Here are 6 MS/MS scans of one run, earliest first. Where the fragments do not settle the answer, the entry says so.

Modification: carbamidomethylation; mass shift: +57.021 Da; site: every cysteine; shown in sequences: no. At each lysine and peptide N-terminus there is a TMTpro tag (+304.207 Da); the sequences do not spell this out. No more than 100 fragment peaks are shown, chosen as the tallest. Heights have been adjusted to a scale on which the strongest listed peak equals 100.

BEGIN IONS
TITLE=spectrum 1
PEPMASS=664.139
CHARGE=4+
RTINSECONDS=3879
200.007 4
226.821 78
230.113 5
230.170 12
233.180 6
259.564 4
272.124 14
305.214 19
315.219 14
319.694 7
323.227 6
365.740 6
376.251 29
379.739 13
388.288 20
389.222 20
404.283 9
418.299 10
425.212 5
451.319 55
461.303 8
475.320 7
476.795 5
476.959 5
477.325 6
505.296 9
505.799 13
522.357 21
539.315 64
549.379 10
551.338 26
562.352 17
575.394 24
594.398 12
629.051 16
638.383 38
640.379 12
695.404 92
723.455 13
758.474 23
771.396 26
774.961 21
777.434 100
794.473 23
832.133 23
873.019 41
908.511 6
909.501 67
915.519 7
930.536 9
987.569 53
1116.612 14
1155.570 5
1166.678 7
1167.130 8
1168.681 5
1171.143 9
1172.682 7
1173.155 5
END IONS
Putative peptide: AYVGVDPVKEPIPVRPTAH, probability 99%
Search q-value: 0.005 | Neutral mass: 2652.527 Da | Order not fixed by the main ion series: P7-V8, P11-I12, P13-R15, P16-H19
Identified fragments: internal-GVD at 272.124, whole tag at 305.214, b(1)+ at 376.251, y(7)++ at 389.222, y(4)+ at 425.212, b(2)+ at 539.315, internal-KE at 562.352, b(3)+ at 638.383, b(4)+ at 695.404, internal-PVKE at 758.474, y(11)++ at 774.961, y(7)+ at 777.434, b(5)+ at 794.473, y(13)++ at 873.019, b(6)+ at 909.501, y(14)++ at 930.536, y(9)+ at 987.569, y(10)+ at 1116.612

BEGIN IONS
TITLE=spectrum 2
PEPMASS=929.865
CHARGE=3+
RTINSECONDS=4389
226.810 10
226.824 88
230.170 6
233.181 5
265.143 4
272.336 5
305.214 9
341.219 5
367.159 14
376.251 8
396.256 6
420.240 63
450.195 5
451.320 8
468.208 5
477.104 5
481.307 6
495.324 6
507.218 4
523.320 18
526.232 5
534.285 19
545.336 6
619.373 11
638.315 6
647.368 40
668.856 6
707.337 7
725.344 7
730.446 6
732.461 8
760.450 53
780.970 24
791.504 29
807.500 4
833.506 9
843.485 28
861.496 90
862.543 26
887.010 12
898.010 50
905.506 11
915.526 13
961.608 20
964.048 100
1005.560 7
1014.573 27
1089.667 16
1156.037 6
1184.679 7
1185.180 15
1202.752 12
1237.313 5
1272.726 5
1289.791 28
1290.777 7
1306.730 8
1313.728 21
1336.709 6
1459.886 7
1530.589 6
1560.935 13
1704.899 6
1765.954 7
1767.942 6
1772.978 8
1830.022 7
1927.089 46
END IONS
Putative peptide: N(deam)NLLTPGPDTGISLQVAPSKR, probability 98%
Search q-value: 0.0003 | Species: Bdellovibrio bacteriovorus | Neutral mass: 2786.573 Da | Order not fixed by the main ion series: P8-D9, G11-I12, P18-R21
Identified fragments: whole tag at 305.214, internal-NLL at 341.219, internal-PGPD at 367.159, y(4)++ at 396.256, b(1)+ at 420.240, internal-PGPDT at 468.208, y(6)++ at 481.307, b(2)+ at 534.285, y(7)++ at 545.336, a(3)+ at 619.373, b(3)+ at 647.368, y(11)++ at 730.446, b(4)+ at 760.450, y(12)++ at 780.970, y(4)+ at 791.504, a(5)+ at 833.506, b(5)-H2O+ at 843.485, b(5)+ at 861.496, y(5)+ at 862.543, y(14)++ at 887.010, y(15)++ at 915.526, y(6)+ at 961.608, y(16)++ at 964.048, y(17)-H2O++ at 1005.560, y(17)++ at 1014.573, y(7)+ at 1089.667, y(20)++ at 1184.679, y(20)++ isotope at 1185.180, y(8)+ at 1202.752, y(9)+ at 1289.791, y(11)+ at 1459.886, y(12)+ at 1560.935, y(15)+ at 1830.022, y(16)+ at 1927.089

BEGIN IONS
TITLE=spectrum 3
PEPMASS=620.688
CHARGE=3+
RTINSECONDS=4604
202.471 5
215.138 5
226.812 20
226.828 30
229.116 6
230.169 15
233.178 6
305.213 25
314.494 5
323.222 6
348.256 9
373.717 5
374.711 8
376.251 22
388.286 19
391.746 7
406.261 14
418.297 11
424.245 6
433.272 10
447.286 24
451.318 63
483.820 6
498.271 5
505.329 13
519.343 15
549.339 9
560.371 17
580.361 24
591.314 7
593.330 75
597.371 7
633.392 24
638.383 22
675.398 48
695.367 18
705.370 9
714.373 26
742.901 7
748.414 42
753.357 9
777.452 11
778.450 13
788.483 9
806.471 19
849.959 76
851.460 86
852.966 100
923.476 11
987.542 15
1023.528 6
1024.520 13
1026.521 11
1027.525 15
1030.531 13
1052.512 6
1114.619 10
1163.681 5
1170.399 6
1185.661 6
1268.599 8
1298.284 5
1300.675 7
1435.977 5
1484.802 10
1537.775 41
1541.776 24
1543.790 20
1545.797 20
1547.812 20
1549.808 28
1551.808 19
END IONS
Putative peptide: AALDAGAVWVEK with a sodium ion in place of a proton (+21.982 Da) (unlocalised), probability 90%
Species: Bdellovibrio bacteriovorus | Neutral mass: 1859.042 Da
Identified fragments: whole tag at 305.213, a(1)+ at 348.256, b(1)+ at 376.251, b(2)+ at 447.286, y(1)+ at 451.318, b(3)+ at 560.371, y(8)++ at 593.330, b(4)+ at 675.398, y(11)++ at 742.901, y(7)+ at 1114.619, y(8)+ at 1185.661, y(9)+ at 1300.675, y(11)+ at 1484.802

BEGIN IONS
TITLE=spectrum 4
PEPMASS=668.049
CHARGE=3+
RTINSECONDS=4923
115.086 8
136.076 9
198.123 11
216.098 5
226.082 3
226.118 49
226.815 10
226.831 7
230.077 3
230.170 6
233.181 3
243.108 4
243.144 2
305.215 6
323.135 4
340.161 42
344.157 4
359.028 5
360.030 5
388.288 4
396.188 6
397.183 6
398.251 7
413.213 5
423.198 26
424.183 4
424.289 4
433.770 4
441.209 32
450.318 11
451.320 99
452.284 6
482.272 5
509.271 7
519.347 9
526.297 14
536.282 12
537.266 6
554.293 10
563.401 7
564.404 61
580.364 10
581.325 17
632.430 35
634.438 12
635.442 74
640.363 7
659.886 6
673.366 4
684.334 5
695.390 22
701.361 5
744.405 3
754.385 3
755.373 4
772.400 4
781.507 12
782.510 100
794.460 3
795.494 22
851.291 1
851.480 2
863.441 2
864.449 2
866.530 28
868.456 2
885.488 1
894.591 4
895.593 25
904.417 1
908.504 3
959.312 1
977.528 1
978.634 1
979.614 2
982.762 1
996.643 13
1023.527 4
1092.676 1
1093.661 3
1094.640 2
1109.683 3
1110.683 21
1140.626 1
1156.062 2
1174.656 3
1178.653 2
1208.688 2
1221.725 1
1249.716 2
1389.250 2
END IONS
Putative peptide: TLLYAIN(deam)GGVDEK, probability 99%
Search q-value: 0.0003 | Neutral mass: 2001.125 Da | Order not fixed by the main ion series: T1-L2
Identified fragments: imm Y at 136.076, internal-N(deam)GG at 230.077, whole tag at 305.215, y(1)+ at 451.320, b(2)+ at 519.347, y(2)+ at 580.364, b(3)+ at 632.430, y(3)+ at 695.390, y(4)+ at 794.460, b(4)+ at 795.494, y(5)+ at 851.480, b(5)+ at 866.530, y(6)+ at 908.504, b(6)+ at 979.614, y(7)+ at 1023.527, b(7)+ at 1094.640, b(9)+ at 1208.688

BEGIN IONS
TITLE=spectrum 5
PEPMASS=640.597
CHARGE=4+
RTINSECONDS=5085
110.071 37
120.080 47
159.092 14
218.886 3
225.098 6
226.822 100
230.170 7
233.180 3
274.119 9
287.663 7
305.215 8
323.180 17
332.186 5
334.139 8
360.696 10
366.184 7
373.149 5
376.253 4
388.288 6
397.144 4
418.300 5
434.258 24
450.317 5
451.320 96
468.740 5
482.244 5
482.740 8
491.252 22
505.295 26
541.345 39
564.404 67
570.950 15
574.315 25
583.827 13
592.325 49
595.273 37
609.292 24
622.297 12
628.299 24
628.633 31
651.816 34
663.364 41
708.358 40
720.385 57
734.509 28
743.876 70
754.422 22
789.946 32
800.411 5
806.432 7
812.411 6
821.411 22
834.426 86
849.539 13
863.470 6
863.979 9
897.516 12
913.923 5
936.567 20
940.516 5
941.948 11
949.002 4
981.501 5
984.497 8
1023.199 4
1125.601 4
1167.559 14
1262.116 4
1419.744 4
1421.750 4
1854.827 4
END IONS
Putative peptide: unassigned
Neutral mass: 2558.359 Da

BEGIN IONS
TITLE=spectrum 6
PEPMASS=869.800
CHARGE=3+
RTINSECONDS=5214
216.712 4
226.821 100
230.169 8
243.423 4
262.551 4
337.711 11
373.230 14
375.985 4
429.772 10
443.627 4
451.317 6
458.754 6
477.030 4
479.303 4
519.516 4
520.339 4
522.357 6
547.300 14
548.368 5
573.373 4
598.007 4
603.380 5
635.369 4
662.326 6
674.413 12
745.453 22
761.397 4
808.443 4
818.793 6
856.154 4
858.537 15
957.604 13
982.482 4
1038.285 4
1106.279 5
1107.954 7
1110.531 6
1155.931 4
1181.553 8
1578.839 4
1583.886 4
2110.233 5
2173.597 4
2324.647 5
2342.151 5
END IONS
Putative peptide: QVAAALVQAGNVAEGYVN(deam)GMLAR, probability 90%
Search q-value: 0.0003 | Neutral mass: 2606.378 Da | Order not fixed by the main ion series: Q1-A3, Q8-V12, E14-Y16, G19-R23
Identified fragments: y(5)+ at 547.300, b(3)+ at 603.380, y(6)+ at 662.326, b(4)+ at 674.413, b(5)+ at 745.453, y(7)+ at 761.397, b(6)+ at 858.537, b(7)+ at 957.604, y(10)+ at 1110.531, y(11)+ at 1181.553

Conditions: Proteolysis: trypsin. The peptides were measured on Orbitrap Fusion Lumos.